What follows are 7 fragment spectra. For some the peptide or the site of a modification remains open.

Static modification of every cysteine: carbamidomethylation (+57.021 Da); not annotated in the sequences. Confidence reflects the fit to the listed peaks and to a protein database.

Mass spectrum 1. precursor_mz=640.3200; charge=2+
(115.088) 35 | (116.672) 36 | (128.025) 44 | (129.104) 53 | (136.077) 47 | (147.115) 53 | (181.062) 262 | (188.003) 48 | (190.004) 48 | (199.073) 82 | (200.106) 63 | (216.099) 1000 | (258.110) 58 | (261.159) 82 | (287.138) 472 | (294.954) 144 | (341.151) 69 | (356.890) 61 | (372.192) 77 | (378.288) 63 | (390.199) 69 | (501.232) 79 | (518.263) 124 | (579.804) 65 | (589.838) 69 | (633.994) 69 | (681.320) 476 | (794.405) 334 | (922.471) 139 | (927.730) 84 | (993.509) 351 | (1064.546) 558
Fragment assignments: 216.099 [b2] | 1064.546 [y9] | 681.320 [y5] | 287.138 [b3] | 993.509 [y8] | 794.405 [y6] | 922.471 [y7] | 518.263 [y4] | 261.159 [y2] | 199.073 [b2-17] | 501.232 [y4-17] | 372.192 [y3-18] | 390.199 [y3] | 341.151 [b4-17] | 200.106 [QA internal] | 258.110 [QE internal] | 147.115 [y1] | 129.104 [y1-18] | 136.077 [imm. Y]
Top candidate: SQAAQLYQENK
Match probability: 90%
Monoisotopic mass: 1278.6204 Da
Cleavages seen: 9 of 10
Residues the ladder does not order: S1-Q2

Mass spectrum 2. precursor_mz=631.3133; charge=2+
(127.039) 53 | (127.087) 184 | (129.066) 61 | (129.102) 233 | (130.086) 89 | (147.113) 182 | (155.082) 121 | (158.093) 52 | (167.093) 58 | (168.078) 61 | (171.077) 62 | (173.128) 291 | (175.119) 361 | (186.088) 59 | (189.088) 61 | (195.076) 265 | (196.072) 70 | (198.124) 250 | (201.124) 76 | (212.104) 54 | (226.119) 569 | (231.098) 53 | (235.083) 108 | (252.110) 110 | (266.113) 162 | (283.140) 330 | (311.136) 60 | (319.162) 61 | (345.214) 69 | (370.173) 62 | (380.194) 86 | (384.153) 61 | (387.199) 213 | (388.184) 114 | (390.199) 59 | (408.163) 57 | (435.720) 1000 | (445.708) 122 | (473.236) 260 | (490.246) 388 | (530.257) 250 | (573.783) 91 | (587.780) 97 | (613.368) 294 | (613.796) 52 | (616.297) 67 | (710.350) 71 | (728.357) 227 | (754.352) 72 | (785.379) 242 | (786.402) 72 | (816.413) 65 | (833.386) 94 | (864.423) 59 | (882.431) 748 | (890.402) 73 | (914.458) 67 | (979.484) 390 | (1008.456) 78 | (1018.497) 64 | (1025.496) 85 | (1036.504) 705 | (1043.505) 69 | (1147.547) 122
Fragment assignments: 882.431 [y10] | 1036.504 [y12] | 226.119 [b2] | 979.484 [y11] | 490.246 [y11^2] | 283.140 [b3] | 473.236 [y5] | 530.257 [y6] | 198.124 [a2] | 785.379 [y9] | 129.102 [y1-18] | 728.357 [y8] | 127.087 [GP-28 internal] | 147.113 [y1] | 266.113 [b3-17] | 1147.547 [y13-17] | 155.082 [GP internal] | 573.783 [y13-18^2] | 130.086 [y1-17] | 380.194 [b4] | 710.350 [y8-18] | 1018.497 [y12-18] | 319.162 [y3] | 864.423 [y10-18] | 186.088 [QG internal] | 212.104 [GPG internal] | 158.093 [QG-28 internal]
Top candidate: PQGPPGPTGPGGDK
Match probability: 99%
Monoisotopic mass: 1260.6099 Da
Cleavages seen: 9 of 13
Protein's organism: Homo sapiens
Residues the ladder does not order: P1-Q2, P7-T8, P10-G11, G12-D13

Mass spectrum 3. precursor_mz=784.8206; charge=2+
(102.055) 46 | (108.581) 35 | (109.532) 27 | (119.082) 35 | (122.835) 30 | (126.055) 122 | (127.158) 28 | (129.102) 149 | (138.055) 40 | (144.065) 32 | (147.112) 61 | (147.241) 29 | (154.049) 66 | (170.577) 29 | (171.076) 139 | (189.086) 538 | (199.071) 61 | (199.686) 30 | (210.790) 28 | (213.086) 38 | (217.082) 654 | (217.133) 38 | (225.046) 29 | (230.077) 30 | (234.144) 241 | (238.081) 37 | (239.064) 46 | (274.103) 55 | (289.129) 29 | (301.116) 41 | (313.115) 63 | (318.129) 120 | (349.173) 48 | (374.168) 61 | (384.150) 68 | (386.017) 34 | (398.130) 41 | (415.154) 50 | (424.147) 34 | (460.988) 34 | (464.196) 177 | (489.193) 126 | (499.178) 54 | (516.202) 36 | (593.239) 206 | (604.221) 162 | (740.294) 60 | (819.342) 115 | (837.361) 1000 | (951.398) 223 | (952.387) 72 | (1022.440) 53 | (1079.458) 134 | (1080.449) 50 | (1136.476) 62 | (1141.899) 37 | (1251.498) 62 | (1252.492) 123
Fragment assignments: 837.361 [y7] | 217.082 [b2] | 189.086 [a2] | 234.144 [y2] | 951.398 [y8] | 593.239 [y5] | 464.196 [y4] | 604.221 [PFEDD internal] | 129.102 [y1-18] | 1079.458 [y10] | 489.193 [PFED internal] | 318.129 [b3] | 819.342 [y7-18] | 1136.476 [y11] | 1251.498 [y12] | 147.112 [y1] | 374.168 [PFE internal] | 199.071 [b2-18] | 274.103 [TN(deam)G internal] | 1022.440 [y9] | 349.173 [y3] | 102.055 [imm. E] | 301.116 [N(deam)GGA internal] | 230.077 [N(deam)GG internal]
Top candidate: SETN(deam)GGANPFEDDSK
Match probability: 99%
Monoisotopic mass: 1567.6274 Da
Cleavages seen: 12 of 14
Protein's organism: Homo sapiens
Residues the ladder does not order: S1-E2, P9-F10

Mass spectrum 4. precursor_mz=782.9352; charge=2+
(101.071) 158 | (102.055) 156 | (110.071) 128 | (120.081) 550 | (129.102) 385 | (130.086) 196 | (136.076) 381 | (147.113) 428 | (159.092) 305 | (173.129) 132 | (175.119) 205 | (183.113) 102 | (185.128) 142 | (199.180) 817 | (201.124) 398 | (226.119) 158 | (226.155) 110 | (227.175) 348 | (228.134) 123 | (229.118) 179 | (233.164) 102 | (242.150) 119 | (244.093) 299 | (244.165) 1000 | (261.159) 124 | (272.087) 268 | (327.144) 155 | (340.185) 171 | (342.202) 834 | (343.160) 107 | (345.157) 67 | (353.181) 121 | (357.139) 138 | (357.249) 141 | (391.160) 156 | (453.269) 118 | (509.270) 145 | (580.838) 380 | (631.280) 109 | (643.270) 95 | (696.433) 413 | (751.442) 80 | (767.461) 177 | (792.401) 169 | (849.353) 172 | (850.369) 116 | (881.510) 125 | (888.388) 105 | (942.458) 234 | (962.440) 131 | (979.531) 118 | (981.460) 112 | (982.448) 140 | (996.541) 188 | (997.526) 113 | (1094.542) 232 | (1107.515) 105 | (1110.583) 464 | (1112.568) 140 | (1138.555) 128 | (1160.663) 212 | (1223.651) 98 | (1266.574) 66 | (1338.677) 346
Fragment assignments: 244.165 [y2] | 342.202 [b3] | 199.180 [a2] | 1110.583 [y10] | 147.113 [y1] | 696.433 [y6] | 129.102 [y1-18] | 227.175 [b2] | 1338.677 [y12] | 130.086 [y1-17] | 996.541 [y9] | 767.461 [y7] | 340.185 [PEL internal] | 102.055 [imm. E] | 357.249 [y3] | 881.510 [y8] | 453.269 [PELL internal] | 226.155 [y2-18] | 343.160 [DIN internal] | 1223.651 [y11]
Top candidate: LIDINDNAPELLPK
Match probability: 99%
Monoisotopic mass: 1563.8508 Da
Cleavages seen: 10 of 13
Protein's organism: Homo sapiens
Residues the ladder does not order: P9-L11

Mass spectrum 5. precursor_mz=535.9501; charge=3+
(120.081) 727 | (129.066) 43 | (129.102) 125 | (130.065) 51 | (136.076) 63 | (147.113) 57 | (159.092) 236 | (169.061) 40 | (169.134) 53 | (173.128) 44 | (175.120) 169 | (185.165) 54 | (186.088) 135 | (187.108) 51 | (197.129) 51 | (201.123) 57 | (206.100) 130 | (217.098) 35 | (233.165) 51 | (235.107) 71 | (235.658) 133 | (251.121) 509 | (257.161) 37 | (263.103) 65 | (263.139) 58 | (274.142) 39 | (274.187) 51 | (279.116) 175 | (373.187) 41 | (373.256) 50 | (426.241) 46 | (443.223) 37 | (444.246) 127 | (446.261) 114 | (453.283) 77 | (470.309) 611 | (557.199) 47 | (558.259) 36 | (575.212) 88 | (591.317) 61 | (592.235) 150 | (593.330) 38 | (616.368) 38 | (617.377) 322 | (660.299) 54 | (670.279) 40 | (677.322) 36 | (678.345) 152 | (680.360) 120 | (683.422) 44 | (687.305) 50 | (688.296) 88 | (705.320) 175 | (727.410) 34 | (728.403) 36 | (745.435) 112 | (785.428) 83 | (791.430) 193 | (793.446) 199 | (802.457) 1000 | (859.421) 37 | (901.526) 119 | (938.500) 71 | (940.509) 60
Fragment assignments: 802.457 [y7] | 120.081 [imm. F] | 470.309 [y4] | 617.377 [y5] | 705.320 [b7] | 175.120 [y1] | 592.235 [b6] | 186.088 [AN internal] | 235.658 [y4^2] | 901.526 [y8] | 745.435 [y6] | 688.296 [b7-17] | 575.212 [b6-17] | 785.428 [y7-17] | 453.283 [y4-17] | 235.107 [a2] | 263.103 [b2] | 169.134 [PV-28 internal] | 197.129 [PV internal] | 274.187 [y2] | 687.305 [b7-18] | 373.256 [y3] | 373.187 [QFP internal] | 257.161 [y2-17] | 728.403 [y6-17] | 677.322 [a7]
Top candidate: FDGSANLVGQFPVVR
Match probability: 99%
Monoisotopic mass: 1604.8311 Da
Cleavages seen: 10 of 14
Protein's organism: Homo sapiens
Residues the ladder does not order: F1-D2, G3-N6

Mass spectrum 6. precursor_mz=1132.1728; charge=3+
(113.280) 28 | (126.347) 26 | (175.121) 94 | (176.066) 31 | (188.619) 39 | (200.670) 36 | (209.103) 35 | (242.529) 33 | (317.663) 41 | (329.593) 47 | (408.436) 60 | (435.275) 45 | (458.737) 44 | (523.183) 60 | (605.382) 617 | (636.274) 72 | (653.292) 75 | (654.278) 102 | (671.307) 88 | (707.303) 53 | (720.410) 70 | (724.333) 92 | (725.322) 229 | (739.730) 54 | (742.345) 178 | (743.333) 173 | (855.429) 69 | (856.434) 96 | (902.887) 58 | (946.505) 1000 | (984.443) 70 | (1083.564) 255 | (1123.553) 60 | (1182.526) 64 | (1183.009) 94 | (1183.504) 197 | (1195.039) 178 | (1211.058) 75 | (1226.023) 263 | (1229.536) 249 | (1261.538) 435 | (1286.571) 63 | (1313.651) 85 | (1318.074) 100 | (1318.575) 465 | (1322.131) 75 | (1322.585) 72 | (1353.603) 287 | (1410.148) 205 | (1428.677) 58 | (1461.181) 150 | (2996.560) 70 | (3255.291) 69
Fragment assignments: 946.505 [y8] | 605.382 [y5] | 1261.538 [y21^2] | 1353.603 [y23^2] | 1226.023 [y20^2] | 1083.564 [y9] | 1229.536 [y21-64^2] | 1410.148 [y24^2] | 742.345 [b8-18] | 743.333 [b8-17] | 1318.074 [y22^2] | 175.121 [y1] | 671.307 [b7-18] | 1313.651 [y11] | 720.410 [y6] | 855.429 [b9-18] | 1428.677 [y12] | 435.275 [y3]
Top candidate: SNDGTTLAIASSYMYEM(ox)DDTEHPEDGIFIR
Match probability: 50%
Not ruled out: SNDGTTLAIASSYM(ox)YEMDDTEHPEDGIFIR (40%)
Positional isomers that this scan does not fully resolve.
Protein's organism: Homo sapiens

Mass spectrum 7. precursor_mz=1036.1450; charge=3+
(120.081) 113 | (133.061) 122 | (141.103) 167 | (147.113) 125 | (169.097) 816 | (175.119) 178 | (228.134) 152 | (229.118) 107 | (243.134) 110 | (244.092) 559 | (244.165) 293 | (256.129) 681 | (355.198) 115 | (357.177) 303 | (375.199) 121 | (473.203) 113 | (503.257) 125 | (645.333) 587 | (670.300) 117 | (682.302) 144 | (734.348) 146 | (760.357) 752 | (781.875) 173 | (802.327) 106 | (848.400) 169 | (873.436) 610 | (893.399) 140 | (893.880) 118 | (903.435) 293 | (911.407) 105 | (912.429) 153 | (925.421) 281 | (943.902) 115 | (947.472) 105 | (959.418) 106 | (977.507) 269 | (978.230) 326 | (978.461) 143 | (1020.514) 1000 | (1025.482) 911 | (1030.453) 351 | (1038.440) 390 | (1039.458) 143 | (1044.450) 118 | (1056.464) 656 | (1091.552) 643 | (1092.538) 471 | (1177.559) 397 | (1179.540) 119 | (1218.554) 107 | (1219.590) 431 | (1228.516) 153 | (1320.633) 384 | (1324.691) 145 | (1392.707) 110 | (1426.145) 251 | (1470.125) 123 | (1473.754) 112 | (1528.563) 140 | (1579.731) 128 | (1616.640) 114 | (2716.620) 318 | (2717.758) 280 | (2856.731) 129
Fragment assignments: 1020.514 [y9] | 1025.482 [y18^2] | 169.097 [b2] | 760.357 [y7] | 256.129 [b3] | 1056.464 [b10] | 1091.552 [y10] | 873.436 [y8] | 645.333 [y6] | 1219.590 [y11] | 1038.440 [b10-18] | 1320.633 [y12] | 925.421 [b9] | 175.119 [y1] | 141.103 [a2] | 228.134 [a3] | 682.302 [b7] | 1039.458 [b10-17] | 893.399 [b16^2] | 503.257 [y4] | 375.199 [y3] | 670.300 [PAEEDK internal] | 943.902 [b17^2] | 120.081 [imm. F] | 473.203 [PPYD internal] | 229.118 [ID internal]
Top candidate: PASPAEEDKMPPYDEQTQAFIDAAQEAR isolated at M+1
Match probability: 90%
Monoisotopic mass: 3104.4033 Da
Cleavages seen: 15 of 27
Protein's organism: Homo sapiens
Residues the ladder does not order: P1-A2, P4-E7, D8-K9, P11-Q16, E26-A27

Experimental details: The sample was prepared from Homo sapiens. MS/MS fragmentation: HCD.